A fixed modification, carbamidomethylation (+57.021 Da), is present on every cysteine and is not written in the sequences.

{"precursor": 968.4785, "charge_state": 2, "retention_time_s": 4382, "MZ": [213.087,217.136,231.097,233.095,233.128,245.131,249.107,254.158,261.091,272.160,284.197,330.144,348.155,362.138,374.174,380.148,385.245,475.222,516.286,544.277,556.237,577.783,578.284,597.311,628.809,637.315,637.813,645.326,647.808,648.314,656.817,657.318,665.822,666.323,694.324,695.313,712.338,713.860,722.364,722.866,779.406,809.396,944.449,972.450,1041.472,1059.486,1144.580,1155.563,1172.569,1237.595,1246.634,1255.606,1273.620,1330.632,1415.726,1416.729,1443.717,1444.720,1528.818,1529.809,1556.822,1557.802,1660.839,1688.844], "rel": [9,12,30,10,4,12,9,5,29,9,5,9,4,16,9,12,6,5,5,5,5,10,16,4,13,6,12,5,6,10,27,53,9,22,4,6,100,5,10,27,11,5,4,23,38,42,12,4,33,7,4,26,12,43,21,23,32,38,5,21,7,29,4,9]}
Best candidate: RPASNADPYSITGIIMET
Reliability: very high, 99%
Formula: C83H134N22O29S | Monoisotopic mass: 1934.9408 Da | Precursor mass error: +0.9 ppm | Explained intensity: 82% | Cleavages seen: 12 of 17 | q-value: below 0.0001 | From protein: Glutamine synthetase (SMACR_09041, A0A8S8ZJC2) | Protein's organism: Sordaria macrospora | Observed mass: 1934.942 Da | Peptide ends: one end was not made by the enzyme | Order not fixed by the main ion series: R1-P2, A3-A6, E17-T18
Peak labels: 213.087 is int DP; 217.136 is int IM-CO; 231.097 is y2-H2O; 233.095 is int ME-CO; 245.131 is int IM; 249.107 is y2; 254.158 is b2; 261.091 is int ME; 272.160 is int ITG; 284.197 is int GII; 330.144 is int PYS-H2O; 348.155 is int PYS; 362.138 is y3-H2O; 374.174 is int IME; 380.148 is y3; 385.245 is int ITGI; 475.222 is y4-H2O; 556.237 is int PASNAD; 577.783 is b11-H2O++; 578.284 is b11-NH3++; 597.311 is b6; 628.809 is b12-NH3++; 637.315 is b12++; 645.326 is y6-H2O; 656.817 is b13-H2O++; 657.318 is b13-NH3++; 665.822 is b13++; 694.324 is b7-H2O; 695.313 is b7-NH3; 712.338 is b7; 713.860 is b14-NH3++; 722.364 is b14++; 809.396 is b8; 972.450 is b9; 1041.472 is b10-H2O; 1059.486 is b10; 1144.580 is a11; 1172.569 is b11; 1255.606 is b12-H2O; 1273.620 is b12; 1330.632 is b13; 1415.726 is a14; 1416.729 is a14 isotope; 1443.717 is b14; 1444.720 is b14 isotope; 1528.818 is a15; 1556.822 is b15

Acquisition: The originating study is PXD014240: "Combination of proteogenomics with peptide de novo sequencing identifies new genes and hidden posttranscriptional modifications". The sample was prepared from Sordaria macrospora. Experimental condition: strain: R19027 (wild type); genotype: wild type; genome: PRJNA391581; material: mycelium; time: 7 days; medium: BMM liquid medium; method: trypsin digestion, pH 8. Peptides were produced with trypsin as the protease.